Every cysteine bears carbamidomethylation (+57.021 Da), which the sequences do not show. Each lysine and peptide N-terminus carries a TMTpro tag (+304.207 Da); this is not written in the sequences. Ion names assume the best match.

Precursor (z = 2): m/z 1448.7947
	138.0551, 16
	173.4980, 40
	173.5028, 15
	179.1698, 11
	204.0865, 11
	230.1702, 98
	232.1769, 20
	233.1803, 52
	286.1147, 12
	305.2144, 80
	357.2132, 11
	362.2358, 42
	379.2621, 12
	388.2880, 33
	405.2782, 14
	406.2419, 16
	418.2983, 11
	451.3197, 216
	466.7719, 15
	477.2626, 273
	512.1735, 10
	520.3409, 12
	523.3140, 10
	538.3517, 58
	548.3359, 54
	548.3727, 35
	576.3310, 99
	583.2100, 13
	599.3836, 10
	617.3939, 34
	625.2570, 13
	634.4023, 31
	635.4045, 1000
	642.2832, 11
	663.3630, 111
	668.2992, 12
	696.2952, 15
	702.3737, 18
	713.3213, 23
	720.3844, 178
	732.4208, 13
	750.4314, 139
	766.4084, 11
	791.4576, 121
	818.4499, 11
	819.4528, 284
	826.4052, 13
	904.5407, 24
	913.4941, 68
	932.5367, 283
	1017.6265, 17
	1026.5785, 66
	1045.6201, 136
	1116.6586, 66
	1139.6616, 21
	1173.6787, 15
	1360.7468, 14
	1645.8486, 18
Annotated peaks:
451.32  y1
538.35  y2
635.40  y3
750.43  y4
913.49  y5
1026.58  y6
1139.66  y7
362.24  b1
477.26  b2
576.33  b3
663.36  b4
720.38  b5
819.45  b6
932.54  b7
1045.62  b8
1116.66  b9
1173.68  b10
520.34  y2-H2O
617.39  y3-H2O
732.42  y4-H2O
702.37  b5-H2O
548.34  a3
791.46  a6
904.54  a7
1017.63  a8
286.11  int NGN
357.21  int SGVL
305.21  intact tag
Best hit: GDVSGVLIAGGENGNIILYDPSK (prob. 99%)
Chemical formula: C116[13C]14H212N28[15N]4O41 | Precursor error: -3.1 ppm | Share of listed intensity explained: 85% | Bond coverage: 17 of 22 | Measured neutral mass: 2895.575 Da | Residues the ladder does not order: G11-I16

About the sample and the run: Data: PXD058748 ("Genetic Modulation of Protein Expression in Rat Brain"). Source species: Rattus norvegicus. Experimental condition: material: whole brain. Digestion protease: trypsin. The mass spectrometer used was Orbitrap Fusion, with HCD as the fragmentation method.